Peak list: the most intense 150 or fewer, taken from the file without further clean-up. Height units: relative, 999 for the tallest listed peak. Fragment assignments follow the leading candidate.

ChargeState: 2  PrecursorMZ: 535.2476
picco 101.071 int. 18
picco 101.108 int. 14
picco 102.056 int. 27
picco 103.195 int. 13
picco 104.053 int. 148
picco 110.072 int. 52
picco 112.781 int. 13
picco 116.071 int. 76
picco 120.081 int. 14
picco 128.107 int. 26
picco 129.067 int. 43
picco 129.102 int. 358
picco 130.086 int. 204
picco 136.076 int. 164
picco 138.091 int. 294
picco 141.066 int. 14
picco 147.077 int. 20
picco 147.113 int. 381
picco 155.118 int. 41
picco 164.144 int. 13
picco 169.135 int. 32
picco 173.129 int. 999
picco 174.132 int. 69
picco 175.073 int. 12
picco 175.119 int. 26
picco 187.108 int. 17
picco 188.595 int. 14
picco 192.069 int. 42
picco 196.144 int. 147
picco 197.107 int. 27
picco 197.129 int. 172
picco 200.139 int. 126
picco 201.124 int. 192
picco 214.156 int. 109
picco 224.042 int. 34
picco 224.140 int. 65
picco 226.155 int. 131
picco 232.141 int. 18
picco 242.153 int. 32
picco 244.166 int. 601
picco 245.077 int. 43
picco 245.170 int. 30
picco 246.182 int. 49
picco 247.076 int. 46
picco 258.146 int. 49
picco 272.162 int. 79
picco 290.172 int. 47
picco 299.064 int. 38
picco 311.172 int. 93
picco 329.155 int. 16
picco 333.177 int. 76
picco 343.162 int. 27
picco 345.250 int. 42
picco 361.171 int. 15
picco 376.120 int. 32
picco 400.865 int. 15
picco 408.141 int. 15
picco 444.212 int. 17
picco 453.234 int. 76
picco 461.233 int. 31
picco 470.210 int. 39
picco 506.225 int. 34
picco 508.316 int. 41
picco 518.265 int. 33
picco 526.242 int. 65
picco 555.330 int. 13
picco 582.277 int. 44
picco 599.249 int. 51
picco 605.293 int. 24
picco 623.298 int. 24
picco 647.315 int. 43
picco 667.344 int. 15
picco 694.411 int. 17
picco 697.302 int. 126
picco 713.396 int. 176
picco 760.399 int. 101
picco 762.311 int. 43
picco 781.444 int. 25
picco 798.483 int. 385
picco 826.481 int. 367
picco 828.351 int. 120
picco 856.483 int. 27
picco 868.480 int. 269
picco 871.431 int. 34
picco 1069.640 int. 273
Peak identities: y1 147.113; y2 290.172; y3 453.234; y4 582.277; y5 697.302; y6 828.351; b2 242.153; y1-H2O 129.102; y1-NH3 130.086; y2-H2O 272.162; b2-H2O 224.140; b4-H2O 470.210; b5-H2O 599.249; b6-H2O 762.311; a1 101.071; a2 214.156; parent-H2O²⁺ 526.242; internal MDE 376.120; internal DEY 408.141; imm(K) 101.108; imm(E) 102.056; imm(M) 104.053; imm(Y) 136.076
Top hit: QLMDEYE(me)K
Conf.: 0.90
Lower-ranked matches: none found
Modified residues: methylation on E7; Chemical formula: C46H72N10O17S; Share of listed intensity explained: 28%; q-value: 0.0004; Protein match: UTP--glucose-1-phosphate uridylyltransferase (gtaB, Q05852); Organism: Bacillus subtilis; Measured neutral mass: 1068.481 Da; Order not shown by the fragments: Q1-L2

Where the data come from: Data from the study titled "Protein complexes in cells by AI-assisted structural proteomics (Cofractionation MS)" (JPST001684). Species of origin: Bacillus subtilis subsp. subtilis str. 168. Sample conditions: strain: 168. The proteins had been digested by trypsin. Source instrument: Q Exactive.